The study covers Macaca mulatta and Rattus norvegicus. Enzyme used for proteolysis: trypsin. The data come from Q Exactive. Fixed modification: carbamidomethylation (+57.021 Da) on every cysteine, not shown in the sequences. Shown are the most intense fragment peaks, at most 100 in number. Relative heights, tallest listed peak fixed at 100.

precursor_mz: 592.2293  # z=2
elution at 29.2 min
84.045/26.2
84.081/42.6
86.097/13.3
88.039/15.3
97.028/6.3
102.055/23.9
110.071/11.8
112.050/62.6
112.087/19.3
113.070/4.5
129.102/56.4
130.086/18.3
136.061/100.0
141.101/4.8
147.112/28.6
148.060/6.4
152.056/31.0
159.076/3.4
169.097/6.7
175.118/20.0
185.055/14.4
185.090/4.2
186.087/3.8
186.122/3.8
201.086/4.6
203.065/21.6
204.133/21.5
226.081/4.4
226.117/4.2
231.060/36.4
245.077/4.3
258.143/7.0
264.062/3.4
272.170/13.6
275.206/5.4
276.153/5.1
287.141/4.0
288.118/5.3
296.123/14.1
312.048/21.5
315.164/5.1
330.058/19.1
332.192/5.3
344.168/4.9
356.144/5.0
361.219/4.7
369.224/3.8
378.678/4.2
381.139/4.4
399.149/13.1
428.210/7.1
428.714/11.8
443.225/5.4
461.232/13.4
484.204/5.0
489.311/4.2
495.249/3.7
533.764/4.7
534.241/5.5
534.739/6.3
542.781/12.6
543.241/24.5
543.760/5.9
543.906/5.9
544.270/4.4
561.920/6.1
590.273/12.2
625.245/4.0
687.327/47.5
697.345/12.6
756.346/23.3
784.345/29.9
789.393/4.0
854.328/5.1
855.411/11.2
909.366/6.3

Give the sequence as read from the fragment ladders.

A neutral mass of 1182.444 Da follows from the precursor at m/z 592.2293 with charge 2+.

y ladder, read from the C-terminal end, beginning with water plus a proton (19.018):
y1 147.112: +128.094 = K
y2 204.133: +57.021 = G
y3 332.192: +128.059 = Q
y4 461.232: +129.040 = E
y5 590.273: +129.041 = E
y6 687.327: +97.054 = P
y7 854.328: +167.001 = S(+79.97)
From: last y ion; to: whole peptide (MH+); difference: 329.12 = a gap, not read here

That gives <gap 329.12>S[Phospho]PEEQGK; these steps do not settle the rest.

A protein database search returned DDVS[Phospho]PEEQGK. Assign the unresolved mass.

The gap of 329.12 is DDV, calculated 329.122.
Its calculated mass is 1182.444 Da, and the precursor gives 1182.444.

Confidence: confident
Marked peaks: 84.045 Imm-E-H2O; 84.081 Imm-K-NH3; 88.039 a1; 102.055 Imm-E; 129.102 y1-H2O; 130.086 y1-NH3; 147.112 y1; 186.122 y2-H2O; 203.065 a2; 204.133 y2; 231.060 b2; 315.164 y3-NH3; 332.192 y3; 344.168 y6++; 356.144 internal-PEE; 378.678 y7-H3PO4++; 399.149 b4-H3PO4; 428.210 y8-H3PO4++; 443.225 y4-H2O; 461.232 y4; 484.204 internal-PEEQ; 543.241 prec-H3PO4++; 590.273 y5; 625.245 b6-H3PO4; 687.327 y6; 756.346 y7-H3PO4; 854.328 y7; 855.411 y8-H3PO4